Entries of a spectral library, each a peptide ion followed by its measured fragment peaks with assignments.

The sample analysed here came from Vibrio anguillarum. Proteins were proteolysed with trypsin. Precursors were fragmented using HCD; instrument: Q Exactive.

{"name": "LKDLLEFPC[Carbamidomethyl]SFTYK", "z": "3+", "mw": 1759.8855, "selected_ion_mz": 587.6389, "mz_array": [129.066, 129.098, 129.102, 130.050, 130.086, 133.043, 136.076, 143.118, 147.113, 157.097, 159.076, 169.133, 171.113, 175.119, 181.108, 183.113, 185.129, 185.165, 187.108, 197.129, 199.181, 200.140, 201.124, 207.113, 211.108, 213.160, 215.139, 226.119, 227.176, 228.135, 229.118, 230.096, 231.113, 243.134, 244.129, 246.182, 249.124, 253.093, 254.113, 258.091, 272.124, 310.177, 318.144, 336.157, 342.201, 345.123, 348.167, 357.214, 366.178, 385.209, 411.225, 451.708, 464.201, 468.245, 558.294, 599.341, 645.325, 697.404, 805.358, 806.359, 810.491, 902.407, 923.569, 1038.602], "intensity_array": [581, 491, 10000, 500, 2771, 592, 5122, 2122, 3745, 518, 604, 599, 1289, 3555, 562, 507, 427, 3748, 617, 575, 1652, 471, 2219, 445, 561, 1126, 1246, 576, 1082, 1105, 2888, 1819, 465, 1945, 966, 1215, 620, 5815, 1078, 2004, 545, 1571, 657, 495, 2014, 1078, 1727, 1285, 685, 471, 1274, 2983, 464, 610, 609, 463, 2493, 1305, 1385, 1500, 606, 3000, 1387, 2527], "annotation": ["", "", "y1-H2O", "", "y1-NH3", "immonium C(cam)", "immonium Y", "", "y1", "", "", "", "", "", "", "", "", "", "", "", "", "", "", "", "", "", "", "", "", "", "", "", "", "", "", "", "", "", "", "", "", "y2", "internal SFT-H2O", "internal SFT", "internal DLL", "internal PC[Carbamidomethyl]S", "", "b3", "", "", "y3", "y7 2+", "", "", "y4", "", "y5", "", "y6", "", "", "y7", "", ""]}
Chance of being right: 98%

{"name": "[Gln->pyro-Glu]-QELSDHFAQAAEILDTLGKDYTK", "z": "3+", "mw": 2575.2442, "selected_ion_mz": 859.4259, "mz_array": [183.113, 183.149, 186.088, 186.124, 187.108, 187.144, 197.129, 199.072, 199.181, 200.103, 200.140, 201.087, 201.123, 203.121, 212.103, 213.087, 215.139, 217.082, 226.119, 227.176, 228.135, 229.119, 230.114, 231.098, 240.098, 242.150, 243.134, 248.161, 254.150, 270.109, 272.125, 310.213, 312.156, 329.183, 330.167, 354.166, 411.224, 430.159, 435.205, 456.200, 520.228, 526.252, 555.747, 572.286, 577.307, 591.267, 665.289, 693.280, 711.368, 716.377, 757.371, 773.399, 824.450, 840.352, 874.451, 911.387, 925.502, 1039.448, 1040.545, 1041.531, 1110.484, 1153.610, 1181.523, 1310.567], "intensity_array": [2361, 1068, 4099, 2988, 3088, 4797, 4131, 1203, 1218, 2053, 2295, 4504, 3384, 1827, 1866, 1080, 5298, 1196, 2715, 2375, 4224, 3740, 5264, 1122, 1140, 1123, 2050, 5249, 1221, 3586, 2927, 2157, 3137, 1067, 1105, 1122, 3264, 2250, 1815, 2478, 4392, 4404, 7876, 1064, 1874, 3130, 1088, 5020, 10000, 4417, 1196, 4163, 2996, 3594, 3643, 6191, 3762, 7578, 3940, 2380, 5049, 3992, 2754, 8740], "annotation": ["internal LS-H2O", "", "", "internal GK", "", "internal TL-CO", "internal TL-H2O", "internal DT-H2O", "internal IL-CO", "internal AQ", "", "internal AE", "internal LS", "", "", "a2", "internal TL", "internal DT", "", "internal IL", "", "internal LD", "", "", "", "", "internal EL", "y2", "", "", "internal AAE", "", "internal ELS-H2O", "", "internal ELS", "b3", "y3", "", "", "b8 2+", "b9 2+", "y4", "b10 2+", "", "y10 2+", "b11 2+", "a6", "b6", "y6", "", "", "", "y7", "b7", "", "b8", "y8", "b9", "", "", "b10", "y10", "b11", "b12"]}
Chance of being right: 99%

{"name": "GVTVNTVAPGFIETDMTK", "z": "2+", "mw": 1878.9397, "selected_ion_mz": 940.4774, "mz_array": [130.086, 136.076, 143.118, 147.113, 155.082, 155.118, 157.097, 159.092, 173.129, 175.090, 175.119, 183.113, 183.149, 187.072, 187.144, 198.088, 201.123, 203.085, 213.124, 214.119, 215.139, 216.098, 226.119, 228.135, 229.119, 240.134, 243.134, 248.160, 258.145, 260.106, 269.161, 270.145, 294.182, 297.156, 302.150, 311.172, 311.208, 315.166, 329.218, 339.203, 345.194, 368.192, 372.188, 376.129, 379.201, 387.240, 396.225, 398.203, 410.241, 415.235, 455.227, 479.262, 494.228, 497.273, 536.285, 537.266, 544.277, 554.295, 595.275, 724.321, 760.353, 1041.494, 1138.549, 1209.583], "intensity_array": [1610, 2225, 855, 2177, 2104, 1614, 3162, 3269, 5596, 481, 1538, 2383, 459, 952, 1501, 2428, 3667, 446, 1995, 1641, 1362, 3611, 962, 1014, 1177, 10000, 1129, 1715, 7852, 505, 1133, 961, 1072, 3269, 3137, 496, 1746, 3386, 547, 4182, 480, 476, 1085, 444, 1538, 1234, 510, 1658, 958, 1360, 994, 582, 519, 485, 478, 481, 1019, 1345, 1833, 1454, 1555, 452, 3518, 2100], "annotation": ["y1-NH3", "", "", "y1", "", "", "b2", "", "", "", "", "", "", "", "", "", "", "", "", "", "", "", "internal APG", "", "", "b3-H2O", "", "y2", "b3", "", "", "", "", "internal TVN-H2O", "internal PGF", "", "", "internal TVN", "", "b4-H2O", "", "", "", "", "y3", "", "", "", "", "internal PGFI", "", "", "y4", "", "", "", "internal PGFIE", "b6-H2O", "y5", "y6", "", "y9", "y10", "y11"]}
Chance of being right: 99%

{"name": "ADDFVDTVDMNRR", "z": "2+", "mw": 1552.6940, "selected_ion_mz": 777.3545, "mz_array": [110.072, 112.087, 120.081, 129.066, 129.102, 130.086, 136.076, 141.066, 147.113, 158.092, 159.077, 173.129, 175.087, 175.119, 183.149, 187.071, 195.088, 196.144, 197.129, 214.155, 219.149, 224.139, 226.155, 227.103, 235.108, 242.150, 260.088, 262.151, 263.103, 266.161, 286.140, 288.655, 302.098, 304.202, 314.136, 321.228, 329.193, 339.239, 342.129, 362.171, 420.203, 421.172, 424.213, 430.241, 446.227, 449.167, 477.198, 480.268, 503.740, 553.275, 559.278, 576.304, 626.809, 646.319, 674.303, 684.323, 733.391, 759.369, 767.863, 768.350, 874.419, 989.445, 1005.559, 1311.594], "intensity_array": [2488, 850, 2465, 845, 2593, 980, 600, 448, 1252, 784, 589, 822, 435, 4934, 1044, 1169, 519, 1478, 1379, 2432, 715, 438, 770, 637, 1444, 504, 1473, 4246, 1226, 448, 702, 2786, 5391, 975, 1006, 1759, 1048, 670, 674, 666, 622, 1891, 591, 1685, 10000, 1361, 474, 1451, 967, 692, 882, 2444, 5991, 715, 1198, 3645, 1683, 2803, 428, 641, 500, 974, 436, 538], "annotation": ["", "immonium R-NH3", "immonium F", "", "", "", "", "", "", "y1-NH3", "a2", "", "", "y1", "", "b2", "", "", "", "", "", "", "", "", "internal DF-CO", "", "", "", "internal DF", "", "", "", "b3", "", "", "", "", "", "", "internal DFV", "", "a4", "", "", "y7 2+", "b4", "internal DDFV", "", "y8 2+", "y9 2+", "y4-NH3", "y4", "y10 2+", "", "y5-NH3", "y11 2+", "", "", "", "precursor-H2O 2+", "y7-NH3", "y8-NH3", "", ""]}
Chance of being right: 99%